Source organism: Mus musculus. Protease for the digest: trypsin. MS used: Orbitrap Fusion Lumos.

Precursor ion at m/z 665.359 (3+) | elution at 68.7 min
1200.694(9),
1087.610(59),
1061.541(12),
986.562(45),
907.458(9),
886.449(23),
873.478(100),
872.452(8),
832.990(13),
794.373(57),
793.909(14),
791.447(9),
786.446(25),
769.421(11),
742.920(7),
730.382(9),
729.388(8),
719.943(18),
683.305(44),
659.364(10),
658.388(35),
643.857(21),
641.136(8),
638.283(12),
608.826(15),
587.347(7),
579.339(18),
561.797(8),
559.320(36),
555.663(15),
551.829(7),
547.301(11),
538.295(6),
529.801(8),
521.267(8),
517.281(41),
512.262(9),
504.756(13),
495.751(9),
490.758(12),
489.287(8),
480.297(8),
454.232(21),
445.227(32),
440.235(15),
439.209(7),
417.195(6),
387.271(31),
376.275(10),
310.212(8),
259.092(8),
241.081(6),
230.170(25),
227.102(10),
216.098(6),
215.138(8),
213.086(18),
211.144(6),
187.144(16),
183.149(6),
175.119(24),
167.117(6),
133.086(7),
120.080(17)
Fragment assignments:
175.119  y1
387.271  y3
559.320  y5
658.388  y6
786.446  y7
873.478  y8
986.562  y9
1087.610  y10
1200.694  y11
794.373  b5
907.458  b6
454.232  b6++
504.756  b7++
769.421  y7-NH3
445.227  b6-H2O++
495.751  b7-H2O++
187.144  int. IT-CO
215.138  int. IT
216.098  int. SQ
230.170  whole tag
Top hit: TGEC[Methylthio]K[TMT6plex]ITLSQVGDVLR, 0.99
Modifications: methylthio (MMTS) blocking on C4 and a TMT 6/10/11-plex tag on K5
Formula: C81[13C]4H149N22[15N]O27S2
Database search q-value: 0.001
Taxon: Mus musculus
Order not fixed by the main ion series: T1-K5, G12-D13, V14-L15